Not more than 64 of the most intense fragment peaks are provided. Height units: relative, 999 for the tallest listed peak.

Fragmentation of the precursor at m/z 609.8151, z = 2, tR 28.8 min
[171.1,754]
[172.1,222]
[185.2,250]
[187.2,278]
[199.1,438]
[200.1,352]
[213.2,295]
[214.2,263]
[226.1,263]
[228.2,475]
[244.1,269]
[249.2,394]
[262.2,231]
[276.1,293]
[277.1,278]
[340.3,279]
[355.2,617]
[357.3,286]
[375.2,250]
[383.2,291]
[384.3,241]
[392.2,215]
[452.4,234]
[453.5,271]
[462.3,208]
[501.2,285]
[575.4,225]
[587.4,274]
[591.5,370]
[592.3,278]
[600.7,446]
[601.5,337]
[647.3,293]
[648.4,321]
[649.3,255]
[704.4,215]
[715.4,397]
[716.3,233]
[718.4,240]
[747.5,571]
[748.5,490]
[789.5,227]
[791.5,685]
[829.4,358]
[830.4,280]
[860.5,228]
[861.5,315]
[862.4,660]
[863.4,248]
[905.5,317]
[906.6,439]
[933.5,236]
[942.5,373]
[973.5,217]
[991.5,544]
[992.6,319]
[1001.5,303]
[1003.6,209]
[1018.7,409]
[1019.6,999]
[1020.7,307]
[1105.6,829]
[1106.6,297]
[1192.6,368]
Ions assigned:
- y2, 262.2
- y3, 375.2
- y4, 462.3
- y5, 575.4
- y6, 704.4
- y7, 791.5
- y8, 862.4
- y9, 991.5
- y10, 1105.6
- b2, 228.2
- b3, 357.3
- y2-H2O, 244.1
- y9-H2O, 973.5
- b3-NH3, 340.3
- prec-H2O^2+, 600.7
- y8 isotope, 863.4
- y9 isotope, 992.6
- y10 isotope, 1106.6
Putative peptide: INEASELSIDK (prob. 99%)
Modified residues: none
Mass error: +1.4 ppm
Intensity explained: 30%
Bond coverage: 9 of 10
Stretches of unproven order: D10-K11

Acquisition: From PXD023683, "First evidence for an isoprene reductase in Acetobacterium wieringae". Pooled cell aggregates bead-beaten, 30 kDa filter washed, FASP with DTT/iodoacetamide and trypsin; nanoLC C18 30 min gradient, Orbitrap Fusion Lumos positive ESI data-dependent acquisition, label-free. The sample: organism: enrichment culture (Acetobacterium wieringae and Comamonas sp.); material: cells; medium: H2/bicarbonate minimal medium; treatment: no isoprene; time: 10 days. Protease: trypsin. Acquisition details: instrument Orbitrap Fusion Lumos, fragmentation HCD. Low-resolution MS/MS; allow 0.5 m/z on fragment masses.